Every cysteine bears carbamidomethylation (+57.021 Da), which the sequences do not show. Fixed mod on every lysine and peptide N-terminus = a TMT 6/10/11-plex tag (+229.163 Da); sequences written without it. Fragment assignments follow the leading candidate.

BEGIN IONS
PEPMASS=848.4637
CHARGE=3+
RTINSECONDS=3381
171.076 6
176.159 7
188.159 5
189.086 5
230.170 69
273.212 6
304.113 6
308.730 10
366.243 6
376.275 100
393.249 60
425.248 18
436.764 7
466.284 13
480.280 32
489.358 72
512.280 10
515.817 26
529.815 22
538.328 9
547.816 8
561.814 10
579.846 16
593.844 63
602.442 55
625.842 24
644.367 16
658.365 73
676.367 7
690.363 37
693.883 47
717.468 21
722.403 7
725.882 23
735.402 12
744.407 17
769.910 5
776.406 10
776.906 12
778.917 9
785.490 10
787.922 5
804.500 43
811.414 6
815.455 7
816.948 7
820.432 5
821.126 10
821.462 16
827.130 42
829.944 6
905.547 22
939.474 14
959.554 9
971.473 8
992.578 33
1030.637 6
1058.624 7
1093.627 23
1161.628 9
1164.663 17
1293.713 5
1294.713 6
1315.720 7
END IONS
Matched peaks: 376.275 (y1), 489.358 (y2), 602.442 (y3), 717.468 (y4), 804.500 (y5), 905.547 (y6), 992.578 (y7), 1093.627 (y8), 1164.663 (y9), 1293.713 (y10), 425.248 (b3++), 512.280 (b5++), 561.814 (b6++), 625.842 (b7++), 690.363 (b8++), 725.882 (b9++), 776.406 (b10++), 971.473 (b14++), 785.490 (b3-CH4SO), 959.554 (b5-CH4SO), 1058.624 (b6-CH4SO), 1315.720 (b8-CH4SO), 811.414 (b11-NH3++), 827.130 (parent-CH4SO+++), 171.076 (internal TS-H2O), 189.086 (internal TS), 304.113 (internal TSD), 230.170 (tag ion), 776.906 (b10++ isotope), 1294.713 (y10 isotope)
Putative IDs:
1. M[Oxidation]KDSSVQEATSTSDILK: 0.99
Formula: C99[13C]12H190N23[15N]3O38S; Monoisotopic mass: 2542.3769 Da; Precursor error: -3.0 ppm; Share of listed intensity explained: 56%; Bond coverage: 13 of 16; Precursor neutral mass: 2542.369 Da

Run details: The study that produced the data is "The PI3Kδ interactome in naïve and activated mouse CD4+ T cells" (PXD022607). The material is from Mus musculus. Sample details: material: CD4+ T cell blasts; extract: streptavidin affinity purification; mixed: p110δ-AviTag vs control pull-down, unstimulated vs TCR-stimulated. The proteins were cleaved with trypsin. Peptides were fragmented with HCD and the spectra were recorded on Q Exactive Plus.